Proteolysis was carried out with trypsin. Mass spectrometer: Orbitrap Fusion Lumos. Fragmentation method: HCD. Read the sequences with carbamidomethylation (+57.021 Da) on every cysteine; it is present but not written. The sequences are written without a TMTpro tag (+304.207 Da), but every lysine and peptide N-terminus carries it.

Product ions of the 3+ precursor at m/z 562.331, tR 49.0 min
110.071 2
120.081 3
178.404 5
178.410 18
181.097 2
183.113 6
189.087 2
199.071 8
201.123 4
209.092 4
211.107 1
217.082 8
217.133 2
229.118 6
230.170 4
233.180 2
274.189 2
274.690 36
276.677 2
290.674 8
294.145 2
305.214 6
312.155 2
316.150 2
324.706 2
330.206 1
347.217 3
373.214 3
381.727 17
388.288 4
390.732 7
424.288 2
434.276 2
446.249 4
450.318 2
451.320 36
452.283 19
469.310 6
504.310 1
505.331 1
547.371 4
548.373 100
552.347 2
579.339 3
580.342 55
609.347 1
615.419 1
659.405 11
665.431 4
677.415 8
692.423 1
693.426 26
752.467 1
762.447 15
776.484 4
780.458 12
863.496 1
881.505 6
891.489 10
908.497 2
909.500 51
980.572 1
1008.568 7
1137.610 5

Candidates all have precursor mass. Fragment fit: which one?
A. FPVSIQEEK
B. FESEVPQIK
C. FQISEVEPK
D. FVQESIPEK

C

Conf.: confident, 99%
Explained peaks: 548.373 (y(2)), 580.342 (b(2)), 909.500 (b(5)), 274.690 (y(2) 2+), 451.320 (y(1)), 693.426 (b(3)), 452.283 (b(1)), 762.447 (b(4)-H2O), 780.458 (b(4)), 659.405 (y(3)-H2O), 891.489 (b(5)-H2O), 199.071 (internal SE-H2O), 217.082 (internal SE), 677.415 (y(3)), 1008.568 (b(6)), 305.214 (cleaved tag), 183.113 (internal IS-H2O), 881.505 (a(5)), 229.118 (internal EV), 1137.610 (b(7)), 201.123 (internal IS), 665.431 (a(3)), 776.484 (y(4)), 120.081 (Imm-F), 316.150 (internal SEV), 552.347 (a(2)), 189.087 (internal SE-CO), 424.288 (a(1)), 752.467 (a(4)), 211.107 (internal EV-H2O), 980.572 (a(6)), 330.206 (y(3)-H2O 2+)